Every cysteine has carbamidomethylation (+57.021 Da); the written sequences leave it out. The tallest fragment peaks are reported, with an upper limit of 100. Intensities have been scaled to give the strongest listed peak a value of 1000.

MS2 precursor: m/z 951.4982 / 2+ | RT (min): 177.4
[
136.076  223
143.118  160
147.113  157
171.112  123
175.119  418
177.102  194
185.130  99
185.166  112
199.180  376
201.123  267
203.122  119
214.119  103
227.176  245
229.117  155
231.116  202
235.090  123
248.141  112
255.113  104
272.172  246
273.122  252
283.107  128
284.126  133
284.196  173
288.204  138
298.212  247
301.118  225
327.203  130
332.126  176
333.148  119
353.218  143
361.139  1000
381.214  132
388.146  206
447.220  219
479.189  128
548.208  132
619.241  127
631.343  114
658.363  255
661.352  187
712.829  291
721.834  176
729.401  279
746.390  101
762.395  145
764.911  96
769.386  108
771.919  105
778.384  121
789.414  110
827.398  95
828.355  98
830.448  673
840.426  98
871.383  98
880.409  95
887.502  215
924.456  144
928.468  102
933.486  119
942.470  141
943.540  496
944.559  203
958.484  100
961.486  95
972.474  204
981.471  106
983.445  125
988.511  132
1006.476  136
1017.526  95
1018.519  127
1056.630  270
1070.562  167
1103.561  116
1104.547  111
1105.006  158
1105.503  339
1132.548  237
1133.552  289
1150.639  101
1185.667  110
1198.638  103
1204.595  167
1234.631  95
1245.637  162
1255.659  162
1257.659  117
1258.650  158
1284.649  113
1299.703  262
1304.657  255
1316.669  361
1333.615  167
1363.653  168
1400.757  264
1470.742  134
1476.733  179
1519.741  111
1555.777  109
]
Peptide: GLLVSVEAN(deam)GSVEEITQR
Reliability: 80%
Also possible: something else (prob. 20%)
Precursor neutral mass: 1900.982 Da
Explained peaks: y1+ 175.119 | y8+ 961.486 | y9+ 1018.519 | y10+ 1133.552 | y11+ 1204.595 | y12+ 1333.615 | y14+ 1519.741 | b2+ 171.112 | b3+ 284.196 | b10-NH3+ 924.456 | a2+ 143.118 | parent-H2O++ 942.470

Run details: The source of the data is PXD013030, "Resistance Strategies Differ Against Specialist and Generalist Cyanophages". Recorded for this sample: organism: Synechococcus; treatment: cyanophage infection. The digest was prepared with trypsin. Spectra were acquired by HCD fragmentation; the instrument was Q Exactive.